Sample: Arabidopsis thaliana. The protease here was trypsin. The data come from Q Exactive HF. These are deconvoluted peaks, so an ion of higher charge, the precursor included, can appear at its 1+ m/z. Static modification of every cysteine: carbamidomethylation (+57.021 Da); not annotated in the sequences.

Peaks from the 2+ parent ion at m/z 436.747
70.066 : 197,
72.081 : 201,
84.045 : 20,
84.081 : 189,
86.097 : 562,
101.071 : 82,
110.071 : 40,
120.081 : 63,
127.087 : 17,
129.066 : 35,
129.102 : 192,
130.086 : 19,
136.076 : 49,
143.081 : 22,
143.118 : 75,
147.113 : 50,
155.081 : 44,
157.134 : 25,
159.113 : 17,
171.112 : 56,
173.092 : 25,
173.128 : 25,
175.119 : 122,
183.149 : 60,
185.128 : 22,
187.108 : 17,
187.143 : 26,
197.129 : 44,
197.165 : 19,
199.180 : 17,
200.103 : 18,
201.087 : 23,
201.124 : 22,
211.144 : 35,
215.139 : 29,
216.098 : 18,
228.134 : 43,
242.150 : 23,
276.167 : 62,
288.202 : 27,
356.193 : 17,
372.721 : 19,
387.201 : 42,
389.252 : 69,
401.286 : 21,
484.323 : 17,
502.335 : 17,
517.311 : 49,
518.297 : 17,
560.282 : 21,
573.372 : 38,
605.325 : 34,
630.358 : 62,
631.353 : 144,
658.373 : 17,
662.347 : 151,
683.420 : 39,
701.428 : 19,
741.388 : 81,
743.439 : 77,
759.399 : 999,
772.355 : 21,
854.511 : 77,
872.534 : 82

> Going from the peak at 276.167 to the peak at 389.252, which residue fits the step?
The residue mass of leucine or isoleucine (L/I) is 113.084, which matches the gap of 113.085.

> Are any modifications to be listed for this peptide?
Negative.

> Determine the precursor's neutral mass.
It comes to 871.479 Da, via (m/z − 1.00728) × 2.

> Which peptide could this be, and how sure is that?
LPGSELTR - firm, 99%

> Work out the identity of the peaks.
70.066 (Imm-P), 84.045 (Imm-E-H2O), 86.097 (Imm-L/I), 127.087 (int PG-CO), 155.081 (int PG), 175.119 (y1), 183.149 (a2), 187.143 (int LT-CO), 197.129 (int LT-H2O), 211.144 (b2), 215.139 (int LT), 276.167 (y2), 389.252 (y3), 518.297 (y4), 605.325 (y5), 662.347 (y6), 741.388 (y7-H2O), 759.399 (y7)

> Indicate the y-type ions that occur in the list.
y1, y2, y3, y4, y5, y6 and y7.